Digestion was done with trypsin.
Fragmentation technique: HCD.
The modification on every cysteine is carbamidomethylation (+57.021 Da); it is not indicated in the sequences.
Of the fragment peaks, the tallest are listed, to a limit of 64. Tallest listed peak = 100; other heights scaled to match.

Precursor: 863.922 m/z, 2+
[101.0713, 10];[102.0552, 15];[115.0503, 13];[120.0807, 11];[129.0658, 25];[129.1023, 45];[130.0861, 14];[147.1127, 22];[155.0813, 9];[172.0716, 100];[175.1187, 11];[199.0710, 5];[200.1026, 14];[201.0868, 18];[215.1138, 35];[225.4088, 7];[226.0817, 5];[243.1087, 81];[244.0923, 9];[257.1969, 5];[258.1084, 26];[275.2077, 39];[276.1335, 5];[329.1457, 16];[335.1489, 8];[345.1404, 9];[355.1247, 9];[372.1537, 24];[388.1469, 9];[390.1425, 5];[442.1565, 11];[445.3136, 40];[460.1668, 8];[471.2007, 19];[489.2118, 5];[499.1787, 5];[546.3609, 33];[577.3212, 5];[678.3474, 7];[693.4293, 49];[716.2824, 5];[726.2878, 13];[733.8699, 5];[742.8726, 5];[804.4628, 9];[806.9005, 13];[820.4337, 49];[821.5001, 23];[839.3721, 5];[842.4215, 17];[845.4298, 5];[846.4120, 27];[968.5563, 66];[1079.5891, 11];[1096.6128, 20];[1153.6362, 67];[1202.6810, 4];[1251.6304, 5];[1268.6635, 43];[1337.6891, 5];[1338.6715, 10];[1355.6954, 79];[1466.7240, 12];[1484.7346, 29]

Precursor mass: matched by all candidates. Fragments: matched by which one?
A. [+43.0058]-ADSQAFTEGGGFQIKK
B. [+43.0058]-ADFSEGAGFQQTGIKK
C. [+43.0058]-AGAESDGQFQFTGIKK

Chosen: C ([+43.0058]-AGAESDGQFQFTGIKK). Matched b and y ions per candidate: 4 for A, 6 for B and 19 for C.

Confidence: high
Explained peaks:
y1 147.1127
y2 275.2077
y4 445.3136
y5 546.3609
y6 693.4293
y8 968.5563
y9 1096.6128
y10 1153.6362
y10++ 577.3212
y11 1268.6635
y12 1355.6954
y12++ 678.3474
y13 1484.7346
y13++ 742.8726
y15++ 806.9005
b1 115.0503
b2 172.0716
b3 243.1087
b4 372.1537
y1-H2O 129.1023
y1-NH3 130.0861
y2-H2O 257.1969
y7-NH3 804.4628
y9-NH3 1079.5891
y11-NH3 1251.6304
y12-H2O 1337.6891
y12-NH3 1338.6715
y13-H2O 1466.7240
y13-H2O++ 733.8699
a3 215.1138
int GA 129.0658
int AE 201.0868
int GAE 258.1084
int QF 276.1335
int GAES 345.1404
int SDGQ 388.1469
imm(Q) 101.0713
imm(E) 102.0552
imm(F) 120.0807